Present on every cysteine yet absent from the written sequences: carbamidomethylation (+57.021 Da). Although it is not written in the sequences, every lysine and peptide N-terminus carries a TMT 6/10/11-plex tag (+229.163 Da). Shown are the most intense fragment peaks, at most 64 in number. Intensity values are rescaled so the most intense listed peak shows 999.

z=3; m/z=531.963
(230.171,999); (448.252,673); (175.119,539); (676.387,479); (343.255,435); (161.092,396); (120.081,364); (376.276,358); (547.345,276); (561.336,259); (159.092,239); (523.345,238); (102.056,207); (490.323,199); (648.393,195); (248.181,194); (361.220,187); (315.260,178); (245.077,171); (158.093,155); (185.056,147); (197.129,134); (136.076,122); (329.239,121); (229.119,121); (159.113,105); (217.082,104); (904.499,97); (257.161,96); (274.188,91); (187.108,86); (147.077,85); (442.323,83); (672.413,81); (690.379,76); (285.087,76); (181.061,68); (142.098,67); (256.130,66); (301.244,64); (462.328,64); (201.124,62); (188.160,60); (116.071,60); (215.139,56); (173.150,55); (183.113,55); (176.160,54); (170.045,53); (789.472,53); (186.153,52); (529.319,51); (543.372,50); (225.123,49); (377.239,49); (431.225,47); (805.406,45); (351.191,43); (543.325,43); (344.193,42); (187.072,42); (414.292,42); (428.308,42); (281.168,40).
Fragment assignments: 102.056 imm E, 120.081 imm F, 158.093 y1-NH3+, 159.113 SV-CO internal, 175.119 y1+, 183.113 LS-H2O internal, 187.072 GE internal, 187.108 SV internal, 201.124 LS internal, 217.082 DE-CO internal, 229.119 LD internal, 230.171 intact tag, 245.077 DE internal, 257.161 y2-NH3+, 274.188 y2+, 315.260 a1+, 343.255 b1+, 344.193 y3-NH3+, 361.220 y3+, 431.225 y4-NH3+, 448.252 y4+, 462.328 a2+, 490.323 b2+, 543.325 y5-H2O+, 547.345 b3+, 561.336 y5+, 648.393 a4+, 676.387 b4+, 690.379 y6+, 789.472 b5+, 805.406 y7+, 904.499 b6+
Top hit: LFGELDELSSVR
Chance of being right: 99%
Chemical formula: C68[13C]4H117N16[15N]O23
Theoretical neutral mass: 1592.8613 Da
Matched intensity: 67%
Backbone bonds with an ion: 11 of 11
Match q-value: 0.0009
Measured neutral mass: 1592.867 Da

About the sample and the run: Source organism: Emiliania huxleyi. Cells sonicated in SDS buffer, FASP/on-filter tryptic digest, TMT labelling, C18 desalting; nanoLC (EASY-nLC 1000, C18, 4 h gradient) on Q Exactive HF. Proteins were subjected to digestion with trypsin. Acquisition details: instrument Q Exactive HF, fragmentation HCD.